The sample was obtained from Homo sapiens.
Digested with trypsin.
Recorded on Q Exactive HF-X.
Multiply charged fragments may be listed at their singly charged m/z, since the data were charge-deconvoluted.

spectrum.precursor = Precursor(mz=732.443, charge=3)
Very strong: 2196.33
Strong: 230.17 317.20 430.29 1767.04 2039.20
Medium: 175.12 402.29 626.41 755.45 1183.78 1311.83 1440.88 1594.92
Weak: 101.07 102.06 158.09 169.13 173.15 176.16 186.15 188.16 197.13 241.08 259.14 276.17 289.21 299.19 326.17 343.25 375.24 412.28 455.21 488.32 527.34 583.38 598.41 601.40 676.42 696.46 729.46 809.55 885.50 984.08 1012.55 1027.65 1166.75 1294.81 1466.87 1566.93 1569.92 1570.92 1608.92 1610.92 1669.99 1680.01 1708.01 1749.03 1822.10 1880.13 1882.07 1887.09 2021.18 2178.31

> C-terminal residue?
That is arginine (R).

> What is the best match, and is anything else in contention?
[+229.1629]-SLPVEEQPK[+229.1629]QIIVTR
Match confidence: 99%

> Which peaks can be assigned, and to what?
y1 +R at 175.12, y2 +T at 276.17, y3 +V at 375.24, y4 +I at 488.32, y5 +I at 601.40, y6 +Q at 729.46, y8 +PK[+229.1629] at 1183.78, y9 +Q at 1311.83, y10 +E at 1440.88, y11 +E at 1569.92, b1 +[+229.1629]-S at 317.20, b2 +L at 430.29, b3 +P at 527.34, b4 +V at 626.41, b5 +E at 755.45, b7 +EQ at 1012.55, b9 +PK[+229.1629] at 1466.87, b10 +Q at 1594.92, b11 +I at 1708.01, y1-NH3 at 158.09, y2-NH3 at 259.14, y8-NH3 at 1166.75, y9-NH3 at 1294.81, y13-NH3 at 1749.03, b2-H2O at 412.28, a1 at 289.21, a2 at 402.29, a4 at 598.41, a10 at 1566.93, a11 at 1680.01, internal-PV-CO at 169.13, internal-PV at 197.13, internal-PVE at 326.17, internal-PVEE at 455.21, internal-QPK[+229.1629] at 583.38, internal-PK[+229.1629]QI at 696.46, internal-PK[+229.1629]QII at 809.55, imm Q at 101.07, imm E at 102.06, whole tag at 230.17, y11 M+1 at 1570.92

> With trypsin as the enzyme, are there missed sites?
Missed sites: 1, after K9.

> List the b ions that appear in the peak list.
b1, b2, b3, b4, b5, b7, b9, b10 and b11.

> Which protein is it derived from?
Pre-mRNA-processing-splicing factor 8 (PRPF8, Q6P2Q9), residues 1851 to 1865.